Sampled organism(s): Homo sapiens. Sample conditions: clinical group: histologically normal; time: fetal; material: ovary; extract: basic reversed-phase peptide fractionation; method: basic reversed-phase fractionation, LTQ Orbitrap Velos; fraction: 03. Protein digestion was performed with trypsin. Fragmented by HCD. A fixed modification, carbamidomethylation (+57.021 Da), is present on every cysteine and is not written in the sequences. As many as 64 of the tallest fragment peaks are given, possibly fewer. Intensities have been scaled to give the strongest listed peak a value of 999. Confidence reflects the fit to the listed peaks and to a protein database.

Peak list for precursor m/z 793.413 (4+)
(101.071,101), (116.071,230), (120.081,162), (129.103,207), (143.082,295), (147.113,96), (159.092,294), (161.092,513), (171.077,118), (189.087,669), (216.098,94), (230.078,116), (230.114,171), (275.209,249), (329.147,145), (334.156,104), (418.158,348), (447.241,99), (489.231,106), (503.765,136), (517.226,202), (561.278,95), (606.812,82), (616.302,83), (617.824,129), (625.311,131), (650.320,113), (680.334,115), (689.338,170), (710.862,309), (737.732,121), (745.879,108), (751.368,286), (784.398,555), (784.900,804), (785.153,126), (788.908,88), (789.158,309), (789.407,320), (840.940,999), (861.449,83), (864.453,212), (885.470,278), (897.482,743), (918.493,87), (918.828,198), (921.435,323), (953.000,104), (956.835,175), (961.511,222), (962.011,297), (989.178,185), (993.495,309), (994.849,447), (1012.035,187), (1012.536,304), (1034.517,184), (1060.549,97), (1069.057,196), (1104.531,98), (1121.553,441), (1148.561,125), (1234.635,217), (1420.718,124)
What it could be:
1. STNDVFKEINTQILFWIQEITEMDKK, 0.99
Formula: C143H224N34O45S
Explained intensity: 92%
Cleavages seen: 20 of 25
Protein: Testis-expressed protein 30 (TEX30, Q5JUR7)
Protein positions: 200-225
Identified fragments: [(101.071, "Imm-Q"), (120.081, "Imm-F"), (129.103, "y1-18"), (147.113, "y1"), (159.092, "Imm-W"), (161.092, "a2"), (171.077, "b2-18"), (189.087, "b2"), (216.098, "internal TN"), (230.078, "internal ND"), (230.114, "internal TQ"), (275.209, "y2"), (329.147, "internal NDV"), (334.156, "internal FW"), (418.158, "b4"), (447.241, "internal LFW"), (489.231, "a5"), (517.226, "b5"), (561.278, "y9^2+"), (616.302, "b11-18^2+"), (617.824, "y10^2+"), (625.311, "b11^2+"), (650.320, "y5"), (680.334, "b12-18^2+"), (689.338, "b12^2+"), (710.862, "y11^2+"), (745.879, "b13^2+"), (751.368, "y6"), (784.398, "y12^2+"), (784.900, "y12^2+ iso1"), (788.908, "precursor-18^4+"), (789.158, "precursor-17^4+"), (789.407, "precursor-17^4+ iso1"), (840.940, "y13^2+"), (864.453, "y7"), (885.470, "y21^3+"), (897.482, "y14^2+"), (918.493, "y22^3+"), (918.828, "y22^3+ iso1"), (921.435, "b8"), (953.000, "y15-17^2+"), (956.835, "y23^3+"), (961.511, "y15^2+"), (962.011, "y15^2+ iso1"), (993.495, "y8"), (994.849, "y24^3+"), (1012.035, "y16^2+"), (1012.536, "y16^2+ iso1"), (1034.517, "b9"), (1060.549, "y17-17^2+"), (1069.057, "y17^2+"), (1104.531, "y9-17"), (1121.553, "y9"), (1148.561, "b10"), (1234.635, "y10"), (1420.718, "y11")]